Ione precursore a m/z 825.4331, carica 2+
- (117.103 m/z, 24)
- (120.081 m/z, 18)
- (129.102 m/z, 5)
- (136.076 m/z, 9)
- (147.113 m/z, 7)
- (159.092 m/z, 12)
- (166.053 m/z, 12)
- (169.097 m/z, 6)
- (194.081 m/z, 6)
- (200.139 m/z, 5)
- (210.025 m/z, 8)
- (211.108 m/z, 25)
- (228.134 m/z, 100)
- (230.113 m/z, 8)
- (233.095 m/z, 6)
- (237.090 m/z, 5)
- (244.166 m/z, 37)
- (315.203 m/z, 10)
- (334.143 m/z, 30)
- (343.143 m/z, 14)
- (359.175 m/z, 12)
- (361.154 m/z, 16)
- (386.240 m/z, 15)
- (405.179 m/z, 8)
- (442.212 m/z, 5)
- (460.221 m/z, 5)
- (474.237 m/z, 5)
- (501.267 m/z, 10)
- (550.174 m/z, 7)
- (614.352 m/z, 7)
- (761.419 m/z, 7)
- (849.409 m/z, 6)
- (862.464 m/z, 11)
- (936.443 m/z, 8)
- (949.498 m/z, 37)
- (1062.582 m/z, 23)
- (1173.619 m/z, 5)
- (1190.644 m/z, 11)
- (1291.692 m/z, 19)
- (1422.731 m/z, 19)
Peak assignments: 147.113 = y_1, 244.166 = y_2, 315.203 = y_3, 386.240 = y_4, 501.267 = y_5, 614.352 = y_6, 761.419 = y_7, 862.464 = y_8, 949.498 = y_9, 1062.582 = y_10, 1190.644 = y_11, 1291.692 = y_12, 1422.731 = y_13, 228.134 = b_2, 359.175 = b_3, 460.221 = b_4, 129.102 = y_1-H2O, 1173.619 = y_11-NH3, 211.108 = b_2-NH3, 442.212 = b_4-H2O, 200.139 = a_2, 169.097 = int. AP, 230.113 = int. TQ, 233.095 = int. MT, 343.143 = int. QMT-H2O, 361.154 = int. QMT, 474.237 = int. MTQL, 120.081 = imm. F
Proposed sequence: VQMTQLSTFLDAAPK, probability 0.99
Chemical formula: C73H120N18O23S
Precursor error: +1.3 ppm
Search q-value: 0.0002
From protein: Beta-galactosidase (PLOB_00032773, A0ABN8P318)
Species: Porites lobata
Stretches of unproven order: V1-Q2

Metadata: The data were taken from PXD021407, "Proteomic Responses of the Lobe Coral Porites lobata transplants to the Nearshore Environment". Species of origin: Porites lobata. Reciprocal transplant experiment with lobe coral colonies from a polluted nearshore site and a less polluted offshore site, testing whether the populations are locally adapted. Fragments of three colonies per population were back- or cross-transplanted for 30 days (4 origin-by-site treatments) and the coral host proteome was compared. The sample: material: coral fragment; extract: host S9 post-mitochondrial protein fraction, tryptic digest. Cleavage enzyme: trypsin. The peptide ions were fragmented by HCD; the mass spectrometer was Q Exactive.